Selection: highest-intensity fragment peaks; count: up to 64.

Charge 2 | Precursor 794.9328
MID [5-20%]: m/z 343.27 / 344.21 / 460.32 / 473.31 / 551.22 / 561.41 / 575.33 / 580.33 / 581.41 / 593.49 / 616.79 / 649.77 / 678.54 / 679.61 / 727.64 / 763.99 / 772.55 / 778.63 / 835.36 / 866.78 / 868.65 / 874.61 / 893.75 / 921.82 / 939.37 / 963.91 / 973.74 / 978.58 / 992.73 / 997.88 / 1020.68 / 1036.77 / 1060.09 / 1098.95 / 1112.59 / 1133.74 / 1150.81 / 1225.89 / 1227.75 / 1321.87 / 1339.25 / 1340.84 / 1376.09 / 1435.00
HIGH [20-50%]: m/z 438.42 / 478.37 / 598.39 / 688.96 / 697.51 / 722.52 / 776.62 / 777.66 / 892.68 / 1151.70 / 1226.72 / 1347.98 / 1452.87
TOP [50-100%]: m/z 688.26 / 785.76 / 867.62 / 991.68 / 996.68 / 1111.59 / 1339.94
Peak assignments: 438.42 y4, 598.39 y5 +C(cam), 697.51 y6 +V, 867.62 y8 +GI, 996.68 y9 +E, 1111.59 y10 +D, 1226.72 y11 +D, 1339.94 y12 +I, 1452.87 y13 +I, 478.37 b4, 593.49 b5 +D, 722.52 b6 +E, 892.68 b8 +GI, 991.68 b9 +V, 1151.70 b10 +C(cam), 1347.98 b12 +PV, 580.33 y5-H2O, 581.41 y5-NH3, 978.58 y9-H2O, 1321.87 y12-H2O, 460.32 b4-H2O, 575.33 b5-H2O, 874.61 b8-H2O, 973.74 b9-H2O, 1133.74 b10-H2O, 785.76 p-H2O 2+, 868.65 y8 isotope, 893.75 b8 isotope, 992.73 b9 isotope, 997.88 y9 isotope, 1112.59 y10 isotope, 1227.75 y11 isotope, 1340.84 y12 isotope
Proposed peptide: K(+8)IIDDEGIVC(cam)PVSK(+8)
Assignment confidence: confident
Modifications: a heavy SILAC label on K1, carbamidomethylation on C10 and a heavy SILAC label on K14 | Precursor error: -0.2 ppm | Bonds covered: 10 of 13 | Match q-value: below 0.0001 | From protein: Glycine--tRNA ligase (glyQS, A6QHA8) | Protein positions: 128-141 | Species: Staphylococcus aureus | Measured neutral mass: 1587.851 Da | Residues whose order the peaks leave open: G7-I8, P11-V12, S13-K14

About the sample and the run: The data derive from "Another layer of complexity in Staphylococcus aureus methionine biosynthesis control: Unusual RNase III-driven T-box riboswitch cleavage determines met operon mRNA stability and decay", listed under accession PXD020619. The biological source of the sample is Staphylococcus aureus subsp. aureus str. Newman. Conditions of this sample: strain: Newman; material: cells; medium: chemically defined medium without methionine; treatment: methionine addition after methionine deprivation; dose: 10 mM methionine. The proteins had been digested by trypsin. The fragment scans are low resolution (about ±0.5 m/z).